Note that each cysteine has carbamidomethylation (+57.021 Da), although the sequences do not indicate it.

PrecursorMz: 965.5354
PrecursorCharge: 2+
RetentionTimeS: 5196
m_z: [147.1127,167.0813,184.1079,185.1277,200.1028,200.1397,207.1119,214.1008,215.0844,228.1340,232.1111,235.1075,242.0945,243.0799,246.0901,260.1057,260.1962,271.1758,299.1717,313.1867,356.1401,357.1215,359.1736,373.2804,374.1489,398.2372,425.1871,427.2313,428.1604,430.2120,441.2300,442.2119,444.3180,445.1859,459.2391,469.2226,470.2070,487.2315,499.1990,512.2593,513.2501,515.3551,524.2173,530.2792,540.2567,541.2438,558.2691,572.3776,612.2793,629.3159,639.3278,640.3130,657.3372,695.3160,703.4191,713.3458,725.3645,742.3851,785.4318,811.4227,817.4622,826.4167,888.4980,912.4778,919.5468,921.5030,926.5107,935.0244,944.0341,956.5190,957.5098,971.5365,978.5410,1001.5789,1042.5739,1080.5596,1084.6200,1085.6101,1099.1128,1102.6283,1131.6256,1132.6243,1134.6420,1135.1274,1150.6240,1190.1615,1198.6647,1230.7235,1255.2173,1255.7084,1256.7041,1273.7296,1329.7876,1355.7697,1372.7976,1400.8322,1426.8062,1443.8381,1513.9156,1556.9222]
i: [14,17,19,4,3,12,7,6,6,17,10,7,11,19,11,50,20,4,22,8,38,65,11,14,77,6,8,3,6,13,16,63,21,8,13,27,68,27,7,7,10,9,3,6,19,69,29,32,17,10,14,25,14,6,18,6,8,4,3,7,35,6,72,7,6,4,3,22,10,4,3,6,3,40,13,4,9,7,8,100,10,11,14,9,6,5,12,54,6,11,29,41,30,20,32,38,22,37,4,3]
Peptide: QMNIAVK[+43.0058]TIANMGAALIK - good
Elemental formula: C83H148N24O24S2
Calculated mass: 1929.0540 Da
Bond coverage: 16 of 17
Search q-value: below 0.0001
From protein: Vitellogenin domain-containing protein (DPMN_192633, A0A9D4BFA6)
Position in protein: 510-527
Peak identities: 147.11 = y1 | 185.13 = int(IA) | 200.10 = int(GAA) | 200.14 = int(NI-CO) | 228.13 = int(NI) | 232.11 = a2 | 242.09 = b2-H2O | 243.08 = b2-NH3 | 246.09 = int(MN) | 260.11 = b2 | 260.20 = y2 | 271.18 = int(VK[+43.0058]) | 299.17 = int(NIA) | 313.19 = int(GAAL) | 356.14 = b3-H2O | 357.12 = b3-NH3 | 359.17 = int(MNI) | 373.28 = y3 | 374.15 = b3 | 398.24 = int(NIAV) | 430.21 = int(MNIA) | 444.32 = y4 | 459.24 = a4 | 469.22 = b4-H2O | 470.21 = b4-NH3 | 487.23 = b4 | 515.36 = y5 | 530.28 = a5 | 540.26 = b5-H2O | 541.24 = b5-NH3 | 558.27 = b5 | 572.38 = y6 | 639.33 = b6-H2O | 640.31 = b6-NH3 | 657.34 = b6 | 703.42 = y7 | 811.42 = b7-NH3 | 817.46 = y8 | 888.50 = y9 | 956.52 = parent-H2O 2+ | 1001.58 = y10 | 1042.57 = b9 | 1084.62 = y11-H2O | 1085.61 = y11-NH3 | 1102.63 = y11 | 1255.71 = y12-H2O | 1256.70 = y12-NH3 | 1273.73 = y12 | 1355.77 = y13-NH3 | 1372.80 = y13 | 1426.81 = y14-NH3 | 1443.84 = y14 | 1556.92 = y15

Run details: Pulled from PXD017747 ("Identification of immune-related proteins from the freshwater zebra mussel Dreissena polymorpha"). The origin of the sample is Dreissena polymorpha. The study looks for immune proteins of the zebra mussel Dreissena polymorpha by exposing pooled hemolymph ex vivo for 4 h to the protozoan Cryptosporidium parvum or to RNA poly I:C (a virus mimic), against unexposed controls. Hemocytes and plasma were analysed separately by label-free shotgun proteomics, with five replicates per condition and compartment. The digestion used trypsin. Instrument = Q Exactive HF.